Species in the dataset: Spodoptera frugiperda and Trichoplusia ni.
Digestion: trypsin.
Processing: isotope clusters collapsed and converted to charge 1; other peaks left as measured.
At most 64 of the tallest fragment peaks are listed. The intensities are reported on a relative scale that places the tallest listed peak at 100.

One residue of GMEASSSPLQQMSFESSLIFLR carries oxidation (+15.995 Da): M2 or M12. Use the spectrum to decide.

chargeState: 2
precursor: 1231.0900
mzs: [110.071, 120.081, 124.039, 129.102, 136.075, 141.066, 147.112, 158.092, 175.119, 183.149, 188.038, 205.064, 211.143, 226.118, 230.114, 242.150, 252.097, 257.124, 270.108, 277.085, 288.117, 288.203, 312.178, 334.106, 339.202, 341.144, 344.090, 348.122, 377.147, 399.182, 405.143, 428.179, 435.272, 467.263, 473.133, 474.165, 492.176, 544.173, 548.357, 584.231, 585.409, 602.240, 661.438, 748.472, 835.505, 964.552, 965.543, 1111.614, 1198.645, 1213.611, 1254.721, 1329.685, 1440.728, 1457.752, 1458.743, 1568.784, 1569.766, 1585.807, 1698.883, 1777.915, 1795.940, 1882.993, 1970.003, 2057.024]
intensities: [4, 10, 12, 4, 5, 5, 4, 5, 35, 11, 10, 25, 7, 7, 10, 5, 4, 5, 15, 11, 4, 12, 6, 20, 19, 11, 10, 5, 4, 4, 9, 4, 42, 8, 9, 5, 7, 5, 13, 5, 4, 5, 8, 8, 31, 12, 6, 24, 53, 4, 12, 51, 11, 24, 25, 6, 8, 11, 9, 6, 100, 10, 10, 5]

The modification lies on M2, hence GM[Oxidation]EASSSPLQQMSFESSLIFLR. When tested against b2 at 205.064, y11 at 1329.685 and y15 at 1795.940, the placement at M2 holds and the placement at M12 does not.

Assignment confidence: 0.99
Explained peaks:
  120.081 Imm-F
  141.066 b2-CH4SO
  158.092 y1-NH3
  175.119 y1
  183.149 internal PL-CO
  205.064 b2
  211.143 internal PL
  242.150 internal LQ
  257.124 internal QQ
  270.108 b3-CH4SO
  277.085 internal M[Oxidation]E
  288.117 internal EAS
  288.203 y2
  334.106 b3
  339.202 internal PLQ
  341.144 b4-CH4SO
  348.122 internal M[Oxidation]EA
  377.147 a4
  405.143 b4
  428.179 b5-CH4SO
  435.272 y3
  467.263 internal PLQQ
  474.165 b5-H2O
  492.176 b5
  548.357 y4
  602.240 b7-CH4SO
  661.438 y5
  748.472 y6
  835.505 y7
  964.552 y8
  1111.614 y9
  1198.645 y10
  1329.685 y11
  1440.728 y12-NH3
  1457.752 y12
  1458.743 y12 13C
  1568.784 y13-NH3
  1585.807 y13
  1698.883 y14
  1777.915 y15-H2O
  1795.940 y15
  1882.993 y16
  1970.003 y17
  2057.024 y18